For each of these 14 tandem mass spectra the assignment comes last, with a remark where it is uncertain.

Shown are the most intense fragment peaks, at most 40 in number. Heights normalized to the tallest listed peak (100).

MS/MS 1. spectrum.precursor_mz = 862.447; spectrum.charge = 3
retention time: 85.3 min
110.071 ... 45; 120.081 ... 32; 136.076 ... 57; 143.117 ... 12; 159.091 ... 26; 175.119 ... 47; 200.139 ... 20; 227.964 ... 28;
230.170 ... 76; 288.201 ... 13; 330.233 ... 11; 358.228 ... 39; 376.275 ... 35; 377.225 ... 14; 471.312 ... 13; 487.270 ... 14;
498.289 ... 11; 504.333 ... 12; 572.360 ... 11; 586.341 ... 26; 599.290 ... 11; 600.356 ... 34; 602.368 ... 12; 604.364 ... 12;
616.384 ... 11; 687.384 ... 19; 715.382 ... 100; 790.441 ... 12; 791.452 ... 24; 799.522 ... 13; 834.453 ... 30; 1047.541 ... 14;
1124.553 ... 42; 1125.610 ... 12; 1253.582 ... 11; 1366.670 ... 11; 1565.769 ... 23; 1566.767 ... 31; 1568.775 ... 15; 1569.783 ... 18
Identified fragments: [(230.170, "intact tag"), (136.076, "imm Y"), (175.119, "y1+"), (120.081, "imm F"), (159.091, "imm W"), (1047.541, "b6+"), (288.201, "y2+"), (790.441, "b4+"), (604.364, "b3+")]
ID: (tmt)-VQFWQEVQVQTTYTSQDLR
Posterior probability: 60%
Neutral mass: 2584.319 Da

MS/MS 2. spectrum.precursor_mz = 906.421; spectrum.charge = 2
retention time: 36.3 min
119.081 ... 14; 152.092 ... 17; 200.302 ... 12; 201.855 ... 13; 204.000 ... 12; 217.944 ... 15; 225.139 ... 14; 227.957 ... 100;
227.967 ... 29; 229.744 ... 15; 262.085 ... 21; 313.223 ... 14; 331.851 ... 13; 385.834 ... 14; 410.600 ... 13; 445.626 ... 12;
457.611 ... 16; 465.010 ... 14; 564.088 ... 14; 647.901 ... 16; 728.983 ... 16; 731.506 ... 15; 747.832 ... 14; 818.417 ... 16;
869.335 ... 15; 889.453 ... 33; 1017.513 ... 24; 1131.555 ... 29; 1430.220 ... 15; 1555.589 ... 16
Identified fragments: no assignments
ID: unassigned
Neutral mass: 1810.827 Da

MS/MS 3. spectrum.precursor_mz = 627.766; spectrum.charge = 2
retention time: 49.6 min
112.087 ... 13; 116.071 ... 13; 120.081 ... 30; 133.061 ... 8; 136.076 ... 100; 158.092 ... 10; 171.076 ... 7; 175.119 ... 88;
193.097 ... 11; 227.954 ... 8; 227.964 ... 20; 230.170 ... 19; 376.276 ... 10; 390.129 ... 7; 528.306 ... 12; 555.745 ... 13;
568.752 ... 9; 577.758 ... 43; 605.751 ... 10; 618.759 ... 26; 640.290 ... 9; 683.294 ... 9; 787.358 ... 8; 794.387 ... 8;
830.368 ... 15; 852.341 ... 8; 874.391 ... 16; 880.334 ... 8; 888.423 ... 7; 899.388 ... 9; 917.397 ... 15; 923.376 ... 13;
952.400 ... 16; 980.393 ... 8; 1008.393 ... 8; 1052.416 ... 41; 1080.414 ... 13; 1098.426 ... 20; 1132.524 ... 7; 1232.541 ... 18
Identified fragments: no assignments
ID: no peptide assigned
Neutral mass: 1253.517 Da

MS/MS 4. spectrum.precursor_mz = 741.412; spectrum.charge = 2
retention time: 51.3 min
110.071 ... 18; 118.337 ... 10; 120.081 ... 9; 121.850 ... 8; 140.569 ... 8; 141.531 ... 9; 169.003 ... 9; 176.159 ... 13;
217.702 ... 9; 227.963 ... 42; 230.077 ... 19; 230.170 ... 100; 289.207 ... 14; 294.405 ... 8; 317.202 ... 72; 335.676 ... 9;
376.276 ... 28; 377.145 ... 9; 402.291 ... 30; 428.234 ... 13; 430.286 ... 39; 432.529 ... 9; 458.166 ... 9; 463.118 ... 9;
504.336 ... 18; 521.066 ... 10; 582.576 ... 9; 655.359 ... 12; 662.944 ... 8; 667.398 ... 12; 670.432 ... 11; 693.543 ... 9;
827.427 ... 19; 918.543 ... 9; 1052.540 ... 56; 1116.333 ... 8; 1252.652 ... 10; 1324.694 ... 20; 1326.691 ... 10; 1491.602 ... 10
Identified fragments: [(230.170, "intact tag"), (317.202, "b1+"), (1052.540, "y6+"), (430.286, "b2+"), (402.291, "a2+"), (376.276, "y1+"), (827.427, "y4+"), (504.336, "y2+"), (289.207, "a1+"), (667.398, "y3+")]
ID: (tmt)-SLPQC(cam)YQK(tmt)
Posterior probability: 95%
Monoisotopic mass: 1480.8114 Da
Intensity explained: 53%
Neutral mass: 1480.809 Da
Order taken from the database: P3-Q4

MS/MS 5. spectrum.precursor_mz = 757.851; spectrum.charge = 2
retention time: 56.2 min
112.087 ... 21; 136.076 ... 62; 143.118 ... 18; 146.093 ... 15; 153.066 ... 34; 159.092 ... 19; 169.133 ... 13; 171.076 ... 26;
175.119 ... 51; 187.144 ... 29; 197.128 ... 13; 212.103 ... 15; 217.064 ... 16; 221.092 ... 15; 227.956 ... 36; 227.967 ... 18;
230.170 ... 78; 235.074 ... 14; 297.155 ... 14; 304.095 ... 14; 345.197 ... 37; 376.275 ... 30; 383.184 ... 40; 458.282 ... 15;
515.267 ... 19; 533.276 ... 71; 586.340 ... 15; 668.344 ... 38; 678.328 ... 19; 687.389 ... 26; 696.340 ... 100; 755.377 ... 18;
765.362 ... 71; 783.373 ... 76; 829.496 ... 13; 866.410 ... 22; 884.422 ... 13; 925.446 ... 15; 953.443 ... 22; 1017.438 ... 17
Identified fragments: no assignments
ID: no reliable match
Neutral mass: 1513.687 Da

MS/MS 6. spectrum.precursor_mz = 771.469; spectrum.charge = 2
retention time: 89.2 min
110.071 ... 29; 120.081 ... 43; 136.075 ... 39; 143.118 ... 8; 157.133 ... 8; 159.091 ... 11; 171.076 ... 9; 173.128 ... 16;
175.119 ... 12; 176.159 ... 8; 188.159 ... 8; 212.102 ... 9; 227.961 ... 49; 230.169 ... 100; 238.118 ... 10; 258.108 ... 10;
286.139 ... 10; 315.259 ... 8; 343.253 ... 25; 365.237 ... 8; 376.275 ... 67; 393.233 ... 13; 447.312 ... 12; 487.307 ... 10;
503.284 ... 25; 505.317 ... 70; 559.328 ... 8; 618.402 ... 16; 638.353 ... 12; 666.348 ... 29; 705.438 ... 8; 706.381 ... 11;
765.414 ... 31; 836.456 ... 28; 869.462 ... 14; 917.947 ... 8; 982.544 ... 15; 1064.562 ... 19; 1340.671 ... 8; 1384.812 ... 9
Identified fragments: [(230.169, "intact tag"), (376.275, "y1+"), (120.081, "imm F"), (136.075, "imm Y"), (982.544, "b6+"), (869.462, "b5+"), (393.233, "b1+"), (447.312, "y2+"), (365.237, "a1+")]
ID: (tmt)-YFSELLLAK(tmt)
Posterior probability: 80%
Neutral mass: 1540.923 Da

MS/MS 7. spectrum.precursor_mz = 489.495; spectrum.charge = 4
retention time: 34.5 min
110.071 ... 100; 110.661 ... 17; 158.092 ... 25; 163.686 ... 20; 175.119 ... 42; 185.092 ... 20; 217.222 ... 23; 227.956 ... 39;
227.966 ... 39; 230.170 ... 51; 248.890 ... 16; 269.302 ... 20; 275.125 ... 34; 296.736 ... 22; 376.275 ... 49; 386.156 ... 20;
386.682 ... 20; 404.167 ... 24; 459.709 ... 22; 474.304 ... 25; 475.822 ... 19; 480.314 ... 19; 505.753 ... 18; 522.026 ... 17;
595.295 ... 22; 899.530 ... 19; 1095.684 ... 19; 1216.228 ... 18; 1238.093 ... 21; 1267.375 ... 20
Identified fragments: no assignments
ID: unidentified
Neutral mass: 1953.951 Da

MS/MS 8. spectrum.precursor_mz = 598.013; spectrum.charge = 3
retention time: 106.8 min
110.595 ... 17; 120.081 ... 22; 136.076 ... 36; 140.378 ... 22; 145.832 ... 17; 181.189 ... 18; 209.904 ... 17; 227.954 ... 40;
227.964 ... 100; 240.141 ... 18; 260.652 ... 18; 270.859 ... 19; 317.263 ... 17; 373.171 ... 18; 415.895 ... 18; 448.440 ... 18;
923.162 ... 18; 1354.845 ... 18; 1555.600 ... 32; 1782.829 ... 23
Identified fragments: no assignments
ID: none found
Neutral mass: 1791.017 Da

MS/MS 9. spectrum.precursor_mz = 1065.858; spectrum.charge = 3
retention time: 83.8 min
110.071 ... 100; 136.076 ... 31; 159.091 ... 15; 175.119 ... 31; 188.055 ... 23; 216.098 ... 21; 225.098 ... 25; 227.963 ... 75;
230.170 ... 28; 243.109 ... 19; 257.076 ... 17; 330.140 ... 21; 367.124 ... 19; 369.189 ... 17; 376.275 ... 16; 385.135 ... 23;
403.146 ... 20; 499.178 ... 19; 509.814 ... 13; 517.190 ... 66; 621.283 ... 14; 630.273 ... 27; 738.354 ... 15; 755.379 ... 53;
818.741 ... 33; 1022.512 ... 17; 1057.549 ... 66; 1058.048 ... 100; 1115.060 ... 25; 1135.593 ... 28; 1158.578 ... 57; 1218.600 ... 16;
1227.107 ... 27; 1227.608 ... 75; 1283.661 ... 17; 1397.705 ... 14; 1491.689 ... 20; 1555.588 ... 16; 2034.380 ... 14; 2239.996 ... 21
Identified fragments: no assignments
ID: unidentified
Neutral mass: 3194.552 Da

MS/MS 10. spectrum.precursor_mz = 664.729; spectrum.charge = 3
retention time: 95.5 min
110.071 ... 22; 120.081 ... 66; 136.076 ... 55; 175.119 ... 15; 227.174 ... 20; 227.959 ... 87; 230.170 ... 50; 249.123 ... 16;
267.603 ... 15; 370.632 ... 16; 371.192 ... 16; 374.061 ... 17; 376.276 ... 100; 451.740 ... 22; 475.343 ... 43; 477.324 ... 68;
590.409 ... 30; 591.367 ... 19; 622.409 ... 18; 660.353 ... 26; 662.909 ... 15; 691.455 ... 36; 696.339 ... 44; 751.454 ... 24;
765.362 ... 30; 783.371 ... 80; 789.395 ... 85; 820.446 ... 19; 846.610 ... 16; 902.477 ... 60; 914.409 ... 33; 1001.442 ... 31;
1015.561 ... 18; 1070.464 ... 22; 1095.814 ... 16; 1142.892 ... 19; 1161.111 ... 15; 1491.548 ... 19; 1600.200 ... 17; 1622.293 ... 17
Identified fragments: [(376.276, "y1+"), (789.395, "b5+"), (120.081, "imm F"), (902.477, "b6+"), (230.170, "intact tag"), (475.343, "y2+"), (660.353, "b4+"), (751.454, "y4+"), (622.409, "y3+"), (1015.561, "b7+"), (371.192, "internal QEL")]
ID: (tmt)-NSTQELILLEFVK(tmt)
Posterior probability: 98%
Monoisotopic mass: 1991.1709 Da
Intensity explained: 38%
Neutral mass: 1991.165 Da
Order taken from the database: N1-Q4

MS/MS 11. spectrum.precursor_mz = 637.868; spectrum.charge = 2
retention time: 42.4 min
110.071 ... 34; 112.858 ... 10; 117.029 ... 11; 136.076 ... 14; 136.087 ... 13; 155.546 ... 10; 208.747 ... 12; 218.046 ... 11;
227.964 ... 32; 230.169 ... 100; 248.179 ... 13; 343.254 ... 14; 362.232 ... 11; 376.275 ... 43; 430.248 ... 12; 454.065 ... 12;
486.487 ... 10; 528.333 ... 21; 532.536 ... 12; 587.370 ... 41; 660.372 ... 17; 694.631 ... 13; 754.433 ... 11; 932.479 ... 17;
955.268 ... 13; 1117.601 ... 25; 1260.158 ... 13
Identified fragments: [(230.169, "intact tag"), (376.275, "y1+"), (587.370, "y3+"), (528.333, "b3+"), (932.479, "y6+"), (343.254, "b1+")]
ID: (tmt)-IANC(cam)PNK(tmt)
Posterior probability: 40%
Neutral mass: 1273.721 Da

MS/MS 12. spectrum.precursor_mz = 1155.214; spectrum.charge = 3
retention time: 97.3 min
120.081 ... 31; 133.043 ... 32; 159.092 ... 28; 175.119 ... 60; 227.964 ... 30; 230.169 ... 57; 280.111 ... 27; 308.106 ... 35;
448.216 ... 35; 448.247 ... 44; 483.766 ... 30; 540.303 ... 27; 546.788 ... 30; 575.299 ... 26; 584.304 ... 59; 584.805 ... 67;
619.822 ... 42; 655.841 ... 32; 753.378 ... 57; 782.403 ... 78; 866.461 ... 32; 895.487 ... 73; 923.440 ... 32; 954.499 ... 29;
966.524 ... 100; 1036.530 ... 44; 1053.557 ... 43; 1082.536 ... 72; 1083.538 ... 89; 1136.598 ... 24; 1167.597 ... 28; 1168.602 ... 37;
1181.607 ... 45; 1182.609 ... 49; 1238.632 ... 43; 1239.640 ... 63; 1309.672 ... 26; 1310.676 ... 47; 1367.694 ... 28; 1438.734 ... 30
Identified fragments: no assignments
ID: no peptide assigned
Neutral mass: 3462.620 Da

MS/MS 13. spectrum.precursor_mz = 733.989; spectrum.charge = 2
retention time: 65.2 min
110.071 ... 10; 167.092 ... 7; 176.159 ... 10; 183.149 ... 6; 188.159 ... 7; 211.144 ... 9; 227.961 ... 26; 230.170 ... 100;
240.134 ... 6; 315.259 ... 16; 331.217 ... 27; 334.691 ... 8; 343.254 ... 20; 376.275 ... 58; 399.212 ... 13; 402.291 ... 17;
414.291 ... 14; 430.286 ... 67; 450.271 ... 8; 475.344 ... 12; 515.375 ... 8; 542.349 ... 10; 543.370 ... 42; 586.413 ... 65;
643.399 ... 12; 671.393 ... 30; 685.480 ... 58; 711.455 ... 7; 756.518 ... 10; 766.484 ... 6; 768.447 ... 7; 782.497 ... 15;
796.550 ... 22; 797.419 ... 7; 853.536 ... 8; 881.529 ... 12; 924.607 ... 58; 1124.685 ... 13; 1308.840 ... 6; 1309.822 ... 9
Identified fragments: [(230.170, "intact tag"), (430.286, "b2+"), (376.275, "y1+"), (685.480, "y4+"), (924.607, "y7+"), (543.370, "b3+"), (331.217, "b1+"), (402.291, "a2+"), (782.497, "b6+"), (475.344, "y2+"), (756.518, "y5+"), (211.144, "internal IP"), (515.375, "a3+"), (450.271, "internal PAAPL"), (711.455, "b5+"), (240.134, "internal PAA"), (183.149, "internal IP-CO")]
ID: (tmt)-TVIPAAPLVK(tmt)
Posterior probability: 90%
Monoisotopic mass: 1465.9638 Da
Intensity explained: 60%
Neutral mass: 1465.963 Da
Order taken from the database: P4-A5, P7-L8

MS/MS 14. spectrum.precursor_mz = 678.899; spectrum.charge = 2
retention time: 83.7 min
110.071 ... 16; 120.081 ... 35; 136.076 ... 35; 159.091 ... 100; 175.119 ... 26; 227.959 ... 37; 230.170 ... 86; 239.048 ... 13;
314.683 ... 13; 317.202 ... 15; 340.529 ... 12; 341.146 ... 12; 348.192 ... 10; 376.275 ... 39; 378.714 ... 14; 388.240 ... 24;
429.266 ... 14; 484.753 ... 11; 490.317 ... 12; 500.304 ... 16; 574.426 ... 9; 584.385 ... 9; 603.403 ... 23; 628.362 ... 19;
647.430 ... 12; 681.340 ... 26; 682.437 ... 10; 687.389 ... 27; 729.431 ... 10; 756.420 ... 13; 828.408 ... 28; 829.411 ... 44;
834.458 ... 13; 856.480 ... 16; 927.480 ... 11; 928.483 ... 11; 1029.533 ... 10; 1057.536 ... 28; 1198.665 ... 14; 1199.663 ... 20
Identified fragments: [(230.170, "intact tag"), (376.275, "y1+"), (120.081, "imm F"), (687.389, "b5+"), (388.240, "b2+"), (856.480, "y5+"), (317.202, "b1+"), (834.458, "b6+")]
ID: (tmt)-SALADFFK(tmt)
Posterior probability: 85%
Monoisotopic mass: 1355.7855 Da
Intensity explained: 29%
Neutral mass: 1355.783 Da
Order taken from the database: A4-D5

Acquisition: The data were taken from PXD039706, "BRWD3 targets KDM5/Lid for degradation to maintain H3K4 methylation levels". Organism of origin: Drosophila melanogaster. The protease used was trypsin. Precursors were fragmented using HCD; instrument: Orbitrap Fusion.